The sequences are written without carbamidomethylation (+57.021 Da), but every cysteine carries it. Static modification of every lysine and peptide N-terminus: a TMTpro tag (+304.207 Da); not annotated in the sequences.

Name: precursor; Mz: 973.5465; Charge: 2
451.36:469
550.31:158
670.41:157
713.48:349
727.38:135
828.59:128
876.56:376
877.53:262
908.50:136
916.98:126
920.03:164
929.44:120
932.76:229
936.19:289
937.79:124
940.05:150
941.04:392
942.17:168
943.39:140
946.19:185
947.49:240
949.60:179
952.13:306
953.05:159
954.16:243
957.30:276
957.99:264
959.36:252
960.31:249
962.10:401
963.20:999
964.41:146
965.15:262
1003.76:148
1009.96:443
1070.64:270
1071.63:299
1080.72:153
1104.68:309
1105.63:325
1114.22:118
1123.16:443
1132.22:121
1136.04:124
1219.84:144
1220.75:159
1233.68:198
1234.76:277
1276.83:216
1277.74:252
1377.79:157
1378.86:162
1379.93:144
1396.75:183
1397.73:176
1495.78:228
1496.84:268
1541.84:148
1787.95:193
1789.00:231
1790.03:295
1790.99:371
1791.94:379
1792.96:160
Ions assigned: y1 (451.36) | y2 (550.31) | y3 (713.48) | y4 (876.56) | y7 (1219.84) | y8 (1276.83) | y9 (1377.79) | b3 (670.41) | b4 (727.38) | b7 (1070.64) | b8 (1233.68) | b9 (1396.75) | b10 (1495.78) | y6-NH3 (1105.63) | b9-H2O (1378.86) | y4 M+1 (877.53) | b9-H2O M+1 (1379.93) | b9 M+1 (1397.73)
Peptide matches: {"TYTGPFVYYVK": "99%"}
Modified residues: only the fixed ones
Monoisotopic mass: 1945.0846 Da
Precursor mass error: -3.2 ppm
Backbone bonds with an ion: 7 of 10
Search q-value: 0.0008
Protein: Spermatogenesis-associated protein 2 (SPATA2, Q9UM82)
Location: 113-123
Protein's organism: Homo sapiens
Observed mass: 1945.078 Da
Order not fixed by the main ion series: T1-Y2, P5-V7

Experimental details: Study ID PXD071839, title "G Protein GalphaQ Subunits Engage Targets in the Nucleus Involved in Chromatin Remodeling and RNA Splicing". Sample: Homo sapiens. The sample: strain: HEK293A; material: cells; extract: streptavidin pulldown of biotinylated proteins; multiplexed conditions: Galphaq(Q209L)-TurboID, Galphaq(wild type)-TurboID, TurboID-CaaX control. Protein digestion was performed with trypsin. Peptides were fragmented with CID and the spectra were recorded on Orbitrap Fusion. Fragment tolerance: 0.5 m/z.